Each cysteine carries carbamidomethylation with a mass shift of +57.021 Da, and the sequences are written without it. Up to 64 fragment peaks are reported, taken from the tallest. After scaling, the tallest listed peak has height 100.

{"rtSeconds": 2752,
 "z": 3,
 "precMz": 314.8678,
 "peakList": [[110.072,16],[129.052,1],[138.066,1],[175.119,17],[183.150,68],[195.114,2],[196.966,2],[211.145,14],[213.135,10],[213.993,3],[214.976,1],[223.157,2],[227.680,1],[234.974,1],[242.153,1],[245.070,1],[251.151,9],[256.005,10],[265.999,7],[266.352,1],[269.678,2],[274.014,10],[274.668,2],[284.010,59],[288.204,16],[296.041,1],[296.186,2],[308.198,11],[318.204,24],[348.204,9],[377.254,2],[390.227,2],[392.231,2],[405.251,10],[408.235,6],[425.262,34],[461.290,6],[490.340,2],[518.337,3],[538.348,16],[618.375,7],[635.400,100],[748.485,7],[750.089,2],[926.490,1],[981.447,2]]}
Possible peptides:
#1 PPLPLHIR (99%)
PTMs: none
Formula: C45H75N13O9
Monoisotopic mass: 941.5811 Da
Mass error: +0.5 ppm
Intensity explained: 78%
Bond coverage: 6 of 7
Protein: Phosphatase and actin regulator 4 (PHACTR4, Q8IZ21)
Taxon: Homo sapiens
Residues the ladder does not order: none
Assigned peaks:
175.119 → y1
288.204 → y2
425.262 → y3
213.135 → y3++
538.348 → y4
269.678 → y4++
635.400 → y5
318.204 → y5++
748.485 → y6
195.114 → b2
308.198 → b3
405.251 → b4
518.337 → b5
408.235 → y3-NH3
618.375 → y5-NH3
377.254 → a4
490.340 → a5
183.150 → internal PL-CO
211.145 → internal PL
223.157 → internal LH-CO
251.151 → internal LH
348.204 → internal PLH
461.290 → internal LPLH
110.072 → Imm-H

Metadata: The sample was prepared from Homo sapiens. Fragmentation used: HCD.